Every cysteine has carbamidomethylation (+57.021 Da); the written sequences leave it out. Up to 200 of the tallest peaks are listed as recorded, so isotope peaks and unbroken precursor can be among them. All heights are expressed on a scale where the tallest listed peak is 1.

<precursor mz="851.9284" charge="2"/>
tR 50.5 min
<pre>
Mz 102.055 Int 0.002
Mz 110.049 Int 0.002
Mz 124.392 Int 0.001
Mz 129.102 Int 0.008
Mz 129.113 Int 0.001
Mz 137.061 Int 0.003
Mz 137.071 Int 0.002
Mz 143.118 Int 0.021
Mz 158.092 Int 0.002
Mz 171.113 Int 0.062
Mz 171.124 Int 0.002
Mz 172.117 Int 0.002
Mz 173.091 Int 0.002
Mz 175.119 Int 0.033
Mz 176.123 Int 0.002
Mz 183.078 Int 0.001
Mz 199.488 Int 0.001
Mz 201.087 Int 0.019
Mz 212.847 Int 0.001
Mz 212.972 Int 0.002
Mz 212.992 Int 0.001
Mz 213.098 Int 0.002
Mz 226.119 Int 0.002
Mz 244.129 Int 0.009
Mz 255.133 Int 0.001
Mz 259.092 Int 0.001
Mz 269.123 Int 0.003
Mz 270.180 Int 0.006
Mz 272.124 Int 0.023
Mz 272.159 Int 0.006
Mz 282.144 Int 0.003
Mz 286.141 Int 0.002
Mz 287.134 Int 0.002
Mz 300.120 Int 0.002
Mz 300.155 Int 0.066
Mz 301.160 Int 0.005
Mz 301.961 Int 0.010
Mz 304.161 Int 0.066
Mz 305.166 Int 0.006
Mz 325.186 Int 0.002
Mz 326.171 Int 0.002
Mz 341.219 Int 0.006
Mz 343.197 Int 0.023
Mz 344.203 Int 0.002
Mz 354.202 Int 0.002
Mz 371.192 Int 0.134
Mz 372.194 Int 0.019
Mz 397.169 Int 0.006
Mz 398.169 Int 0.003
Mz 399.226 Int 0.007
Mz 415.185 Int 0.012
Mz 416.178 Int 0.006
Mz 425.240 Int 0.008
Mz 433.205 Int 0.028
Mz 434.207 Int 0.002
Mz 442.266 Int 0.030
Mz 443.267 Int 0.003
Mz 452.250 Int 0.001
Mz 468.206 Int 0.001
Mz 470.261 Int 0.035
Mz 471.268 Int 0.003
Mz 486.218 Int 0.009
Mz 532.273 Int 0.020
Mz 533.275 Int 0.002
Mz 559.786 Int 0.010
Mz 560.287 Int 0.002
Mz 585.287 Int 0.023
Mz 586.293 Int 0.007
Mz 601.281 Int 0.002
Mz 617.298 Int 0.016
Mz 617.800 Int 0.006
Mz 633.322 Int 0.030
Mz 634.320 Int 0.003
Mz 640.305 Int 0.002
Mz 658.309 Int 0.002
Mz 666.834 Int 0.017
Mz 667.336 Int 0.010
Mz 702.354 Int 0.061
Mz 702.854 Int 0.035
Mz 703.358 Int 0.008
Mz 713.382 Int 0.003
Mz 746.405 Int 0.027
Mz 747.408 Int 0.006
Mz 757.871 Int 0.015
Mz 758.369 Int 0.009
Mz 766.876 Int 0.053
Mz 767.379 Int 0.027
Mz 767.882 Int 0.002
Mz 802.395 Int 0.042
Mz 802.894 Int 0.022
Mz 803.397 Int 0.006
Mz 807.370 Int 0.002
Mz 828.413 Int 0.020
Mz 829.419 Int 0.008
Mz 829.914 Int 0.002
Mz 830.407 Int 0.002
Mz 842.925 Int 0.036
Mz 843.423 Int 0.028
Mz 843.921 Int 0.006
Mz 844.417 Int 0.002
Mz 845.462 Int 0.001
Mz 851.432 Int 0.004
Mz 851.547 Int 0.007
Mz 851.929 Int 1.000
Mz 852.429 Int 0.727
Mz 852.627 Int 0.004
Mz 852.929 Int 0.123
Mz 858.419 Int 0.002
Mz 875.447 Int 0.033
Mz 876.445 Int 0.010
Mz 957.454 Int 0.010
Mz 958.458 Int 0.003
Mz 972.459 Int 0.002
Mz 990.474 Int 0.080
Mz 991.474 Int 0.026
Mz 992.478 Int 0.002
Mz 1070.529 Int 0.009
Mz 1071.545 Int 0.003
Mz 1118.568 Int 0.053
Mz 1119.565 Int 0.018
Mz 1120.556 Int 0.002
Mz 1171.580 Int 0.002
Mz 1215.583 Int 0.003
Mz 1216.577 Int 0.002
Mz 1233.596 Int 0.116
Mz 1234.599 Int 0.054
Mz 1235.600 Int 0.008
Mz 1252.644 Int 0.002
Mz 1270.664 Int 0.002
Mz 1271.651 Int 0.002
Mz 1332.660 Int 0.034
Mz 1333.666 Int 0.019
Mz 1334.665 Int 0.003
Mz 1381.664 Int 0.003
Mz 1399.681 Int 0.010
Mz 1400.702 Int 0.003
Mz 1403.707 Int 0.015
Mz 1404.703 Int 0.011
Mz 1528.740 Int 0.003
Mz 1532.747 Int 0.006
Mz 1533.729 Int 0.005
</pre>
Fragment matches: Imm-E 102.055, Imm-R 129.113, a2 143.118, y1-NH3 158.092, b2 171.113, b2+i 172.117, int. AE-CO 173.091, y1 175.119, y1+i 176.123, int. AE-H2O 183.078, int. AE 201.087, int. DK 244.129, int. EE 259.092, int. AEA 272.124, a3 272.159, b3-H2O 282.144, int. AVD 286.141, y2-NH3 287.134, b3 300.155, b3+i 301.160, y2 304.161, y2+i 305.166, a4 343.197, a4+i 344.203, b4 371.192, b4+i 372.194, int. EAVD 415.185, y3-NH3 416.178, y3 433.205, y3+i 434.207, a5 442.266, a5+i 443.267, b5-H2O 452.250, b5 470.261, b5+i 471.268, y4 532.273, y4+i 533.275, y9²⁺ 559.786, y9²⁺+i 560.287, b6 585.287, b6+i 586.293, y10²⁺ 617.298, y10²⁺+i 617.800, y5 633.322, y5+i 634.320, y11²⁺ 666.834, y11²⁺+i 667.336, y12²⁺ 702.354, y12²⁺+i 702.854, y12²⁺+2i 703.358, b7 713.382, y6 746.405, y6+i 747.408, y13-H2O²⁺ 757.871, y13-H2O²⁺+i 758.369, y13²⁺ 766.876, y13²⁺+i 767.379, y13²⁺+2i 767.882, y14²⁺ 802.395, y14²⁺+i 802.894, y14²⁺+2i 803.397, b8 828.413, b8+i 829.419, p-H2O²⁺ 842.925, p-H2O²⁺+i 843.423, p-H2O²⁺+2i 843.921, p-H2O²⁺+3i 844.417, p²⁺ 851.929, p²⁺+i 852.429, p²⁺+2i 852.929, y7-NH3 858.419, y7 875.447, y7+i 876.445, b9 957.454, b9+i 958.458, y8-H2O 972.459, y8 990.474, y8+i 991.474, y8+2i 992.478, b10 1070.529, y9 1118.568, y9+i 1119.565, b11 1171.580, y10-H2O 1215.583, y10-H2O+i 1216.577, y10 1233.596, y10+i 1234.599, y10+2i 1235.600, b12-H2O 1252.644, b12 1270.664, y11 1332.660, y11+i 1333.666, y11+2i 1334.665, y12 1403.707, y12+i 1404.703, b14 1528.740, y13 1532.747
Top hit: VAEAVDKDELTVEER
Posterior probability: 99%
Modified residues: none | Monoisotopic mass: 1701.8421 Da | Mass error: +0.1 ppm | Explained intensity: 96% | Bonds covered: 14 of 14 | Precursor neutral mass: 1701.842 Da | Residues the ladder does not order: none

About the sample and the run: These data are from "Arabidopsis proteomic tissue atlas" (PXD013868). The sample under study is from Arabidopsis thaliana. Sample conditions: strain: Columbia-0; genotype: wild type. Peptides were generated by digestion with trypsin. The mass spectrometer used was Q Exactive HF, with HCD as the fragmentation method.